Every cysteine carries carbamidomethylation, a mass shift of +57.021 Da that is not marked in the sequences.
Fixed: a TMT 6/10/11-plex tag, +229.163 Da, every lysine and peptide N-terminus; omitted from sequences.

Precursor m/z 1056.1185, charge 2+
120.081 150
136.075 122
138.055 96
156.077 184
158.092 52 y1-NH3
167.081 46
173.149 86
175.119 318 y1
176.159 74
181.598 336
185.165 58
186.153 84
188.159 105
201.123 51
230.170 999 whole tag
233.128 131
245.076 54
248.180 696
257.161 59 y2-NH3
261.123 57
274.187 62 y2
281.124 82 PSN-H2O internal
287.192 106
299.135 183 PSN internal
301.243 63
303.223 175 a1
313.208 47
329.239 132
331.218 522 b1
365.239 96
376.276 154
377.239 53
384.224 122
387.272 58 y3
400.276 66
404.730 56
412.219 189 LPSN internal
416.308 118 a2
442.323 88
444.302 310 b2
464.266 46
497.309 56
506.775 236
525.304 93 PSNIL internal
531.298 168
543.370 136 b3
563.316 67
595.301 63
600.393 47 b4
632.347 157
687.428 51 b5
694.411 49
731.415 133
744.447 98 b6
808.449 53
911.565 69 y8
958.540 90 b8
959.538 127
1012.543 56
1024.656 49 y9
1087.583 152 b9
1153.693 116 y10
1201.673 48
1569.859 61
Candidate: TLVGSGVDELPSNILLVR
Match probability: 0.99
Mods: only the fixed ones; Chemical formula: C91[13C]4H164N23[15N]O29; Theoretical neutral mass: 2110.2201 Da; Matched intensity: 47%; Bonds covered: 12 of 17; Species: Rattus norvegicus; Residues whose order the peaks leave open: V7-D8, P11-L15

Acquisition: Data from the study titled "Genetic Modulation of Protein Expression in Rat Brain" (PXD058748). The sample was sourced from Rattus norvegicus. Recorded for this sample: material: whole brain. enzyme=trypsin. MS instrument: Orbitrap Fusion | fragmentation: HCD.